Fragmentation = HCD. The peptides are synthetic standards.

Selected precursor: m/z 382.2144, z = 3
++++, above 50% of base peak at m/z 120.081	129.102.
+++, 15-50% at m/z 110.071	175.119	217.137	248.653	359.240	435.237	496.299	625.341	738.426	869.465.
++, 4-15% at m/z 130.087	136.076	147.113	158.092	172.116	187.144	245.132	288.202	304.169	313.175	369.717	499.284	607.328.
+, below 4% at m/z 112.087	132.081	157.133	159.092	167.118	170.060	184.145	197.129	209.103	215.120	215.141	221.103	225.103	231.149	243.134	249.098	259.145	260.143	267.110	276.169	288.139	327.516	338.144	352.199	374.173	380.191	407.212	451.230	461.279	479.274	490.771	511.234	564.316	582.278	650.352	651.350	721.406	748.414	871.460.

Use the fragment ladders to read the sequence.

The precursor's neutral mass is 1143.621 Da, given m/z 382.2144 and charge 3+.

y ladder from the C-terminus, baseline water + proton = 19.018:
y1 175.119: +156.101 = R
y2 288.202: +113.083 = L/I
y3 359.240: +71.038 = A
y4 496.299: +137.059 = H
y5 625.341: +129.042 = E
y6 738.426: +113.085 = L/I
y7 869.465: +131.039 = M
The last y ion falls 275.16 short of MH+, which corresponds to maybe F + K; order not shown

b ions read from the N-terminal end; the starting point is a proton (1.007):
b2 276.169: +275.162 = maybe F + K; order not shown
b3 407.212: +131.043 = M

So far the sequence reads [gap 275.162]MLEHALR, with masses in place of the unread parts. L is written for L/I.

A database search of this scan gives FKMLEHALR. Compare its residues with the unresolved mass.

- FK: calculated 275.163, observed 275.162
Calculated mass 1143.622 Da; observed 1143.621 Da.

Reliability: very strong
Explained peaks: H immonium 110.071; R-NH3 immonium 112.087; F immonium 120.081; y1-NH3 158.092; y1 175.119; int(HA) 209.103; int(LE-CO) 215.141; int(ML-CO) 217.137; int(LE) 243.134; int(ML) 245.132; y4^2+ 248.653; int(EH-H2O) 249.098; b2-NH3 259.145; int(KM) 260.143; int(EH) 267.110; b2 276.169; y2 288.202; y5-H2O^2+ 304.169; y5^2+ 313.175; int(EHA) 338.144; y3 359.240; y6^2+ 369.717; int(MLE) 374.173; int(LEH) 380.191; b3 407.212; y7^2+ 435.237; int(LEHA) 451.230; y4-NH3 479.274; y8-NH3^2+ 490.771; y4 496.299; y8^2+ 499.284; int(MLEH) 511.234; y5-H2O 607.328; y5 625.341; y6-NH3 721.406; y6 738.426; y7 869.465